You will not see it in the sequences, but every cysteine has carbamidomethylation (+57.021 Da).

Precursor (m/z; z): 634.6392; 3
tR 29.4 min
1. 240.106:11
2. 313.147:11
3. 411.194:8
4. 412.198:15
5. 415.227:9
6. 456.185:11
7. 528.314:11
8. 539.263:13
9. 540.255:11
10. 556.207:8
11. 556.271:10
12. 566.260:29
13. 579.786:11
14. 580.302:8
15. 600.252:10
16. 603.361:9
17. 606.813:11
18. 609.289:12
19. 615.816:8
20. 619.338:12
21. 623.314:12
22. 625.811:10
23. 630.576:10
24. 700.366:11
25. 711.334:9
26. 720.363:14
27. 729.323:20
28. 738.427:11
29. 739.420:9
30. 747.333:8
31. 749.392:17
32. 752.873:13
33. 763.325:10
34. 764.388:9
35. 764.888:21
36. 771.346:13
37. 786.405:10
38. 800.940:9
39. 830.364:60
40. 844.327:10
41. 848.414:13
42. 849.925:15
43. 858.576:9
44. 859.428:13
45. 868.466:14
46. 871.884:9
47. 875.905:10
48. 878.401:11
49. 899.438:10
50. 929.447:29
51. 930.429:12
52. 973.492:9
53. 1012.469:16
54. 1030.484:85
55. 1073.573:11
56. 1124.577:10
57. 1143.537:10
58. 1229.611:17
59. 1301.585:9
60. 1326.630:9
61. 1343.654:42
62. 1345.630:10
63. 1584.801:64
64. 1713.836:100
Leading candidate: GMEGAINAKTVTYDFER, 0.99
PTMs: none
Formula: C82H128N22O28S
Precursor error: -1.7 ppm
Matched intensity: 51%
Backbone bonds with an ion: 11 of 16
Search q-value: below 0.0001
Source protein: Isocitrate dehydrogenase [NADP] (icd, P08200)
Residues: 379-395
Measured neutral mass: 1900.896 Da
Annotation: 415.227 [internal NAKT], 566.260 [y4], 579.786 [y9++], 720.363 [y12-NH3++], 729.323 [y5], 764.388 [y13++], 830.364 [y6], 848.414 [y15-H2O++], 929.447 [y7], 973.492 [b10], 1012.469 [y8-H2O], 1030.484 [y8], 1229.611 [y10], 1326.630 [y11-NH3], 1343.654 [y11], 1584.801 [y14], 1713.836 [y15]

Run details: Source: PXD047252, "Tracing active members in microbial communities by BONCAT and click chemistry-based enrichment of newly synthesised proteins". Species listed for the study: Saccharomyces cerevisiae and Escherichia coli str. K-12 substr. W3110. Ball-mill lysis, acetone or methanol/chloroform protein extraction, click-chemistry biotin tagging, enrichment on amino acid-blocked streptavidin beads with DTT elution, FASP tryptic digestion; nanoLC timsTOF Pro in PASEF mode. Experimental condition: extract: newly synthesised protein eluate (amino acid-blocked streptavidin beads). Protein cleavage by trypsin. The measurements were made on Bruker Daltonics timsTOF series.